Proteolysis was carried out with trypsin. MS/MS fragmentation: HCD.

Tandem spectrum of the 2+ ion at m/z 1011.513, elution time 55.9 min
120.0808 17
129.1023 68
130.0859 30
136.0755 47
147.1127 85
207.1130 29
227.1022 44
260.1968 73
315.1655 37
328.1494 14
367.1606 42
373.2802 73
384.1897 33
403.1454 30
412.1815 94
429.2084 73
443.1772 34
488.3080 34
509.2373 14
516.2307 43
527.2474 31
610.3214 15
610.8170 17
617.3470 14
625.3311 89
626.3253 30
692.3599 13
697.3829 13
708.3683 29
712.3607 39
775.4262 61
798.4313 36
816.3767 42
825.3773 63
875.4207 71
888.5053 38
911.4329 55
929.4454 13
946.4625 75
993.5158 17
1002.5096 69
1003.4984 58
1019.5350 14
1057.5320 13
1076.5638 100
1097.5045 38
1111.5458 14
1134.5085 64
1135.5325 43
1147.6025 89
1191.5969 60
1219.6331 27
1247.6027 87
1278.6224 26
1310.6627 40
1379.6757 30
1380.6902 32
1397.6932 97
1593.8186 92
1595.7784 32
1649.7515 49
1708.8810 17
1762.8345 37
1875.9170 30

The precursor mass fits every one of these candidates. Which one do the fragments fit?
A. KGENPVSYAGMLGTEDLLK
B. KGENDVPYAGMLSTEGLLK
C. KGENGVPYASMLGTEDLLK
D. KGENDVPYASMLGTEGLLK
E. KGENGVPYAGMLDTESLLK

Best fit: A
Matched b and y ions by option: 24 for A, 10 for B, 18 for C, 10 for D and 10 for E.

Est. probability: 99%
Peak labels: 147.1127: y1 +K, 260.1968: y2 +L, 373.2802: y3 +L, 488.3080: y4 +D, 617.3470: y5 +E, 775.4262: y7 +GT, 888.5053: y8 +L, 1019.5350: y9 +M, 1076.5638: y10 +G, 1147.6025: y11 +A, 1310.6627: y12 +Y, 1397.6932: y13 +S, 1593.8186: y15 +PV, 315.1655: b3 +KGE, 429.2084: b4 +N, 625.3311: b6 +PV, 712.3607: b7 +S, 875.4207: b8 +Y, 946.4625: b9 +A, 1247.6027: b12 +GML, 1649.7515: b16, 825.3773: b16^2, 1762.8345: b17 +L, 1875.9170: b18 +L, 129.1023: y1-H2O, 130.0859: y1-NH3, 1379.6757: y13-H2O, 412.1815: b4-NH3, 509.2373: b5-NH3, 929.4454: b9-NH3, 816.3767: b16-H2O^2, 1002.5096: parent-H2O^2, 403.1454: internal-GTED, 136.0755: immonium Y, 1380.6902: y13-H2O M+1